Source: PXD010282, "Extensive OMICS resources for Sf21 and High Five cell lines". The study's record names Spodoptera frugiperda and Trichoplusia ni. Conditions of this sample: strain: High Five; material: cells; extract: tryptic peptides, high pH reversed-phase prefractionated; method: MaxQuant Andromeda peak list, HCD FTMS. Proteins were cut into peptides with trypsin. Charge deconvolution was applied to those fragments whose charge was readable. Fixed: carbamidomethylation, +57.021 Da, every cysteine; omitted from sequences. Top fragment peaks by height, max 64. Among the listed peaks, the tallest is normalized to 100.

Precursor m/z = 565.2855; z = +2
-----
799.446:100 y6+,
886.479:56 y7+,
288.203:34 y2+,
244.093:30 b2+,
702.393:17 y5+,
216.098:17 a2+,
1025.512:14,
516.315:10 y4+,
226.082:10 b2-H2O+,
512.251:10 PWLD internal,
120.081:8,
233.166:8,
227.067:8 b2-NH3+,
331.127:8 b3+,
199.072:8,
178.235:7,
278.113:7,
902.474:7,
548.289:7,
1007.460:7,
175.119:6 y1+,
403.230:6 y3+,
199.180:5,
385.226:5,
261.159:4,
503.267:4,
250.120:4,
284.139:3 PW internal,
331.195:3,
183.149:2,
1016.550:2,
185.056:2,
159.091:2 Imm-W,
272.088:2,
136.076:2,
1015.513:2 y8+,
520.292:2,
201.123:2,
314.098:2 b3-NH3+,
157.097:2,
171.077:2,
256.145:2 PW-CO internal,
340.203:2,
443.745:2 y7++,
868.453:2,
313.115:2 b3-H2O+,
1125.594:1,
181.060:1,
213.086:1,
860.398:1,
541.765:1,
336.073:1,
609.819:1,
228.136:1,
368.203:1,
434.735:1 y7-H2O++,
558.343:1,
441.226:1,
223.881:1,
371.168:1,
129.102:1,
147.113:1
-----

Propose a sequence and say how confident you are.
NESPWLDLR
ID confidence: 0.99
Close rivals: none found

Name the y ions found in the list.
y1, y2, y3, y4, y5, y6, y7 and y8.

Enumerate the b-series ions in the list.
b2 and b3.

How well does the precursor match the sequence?
Theoretical m/z 565.2855; mass error +0.1 ppm.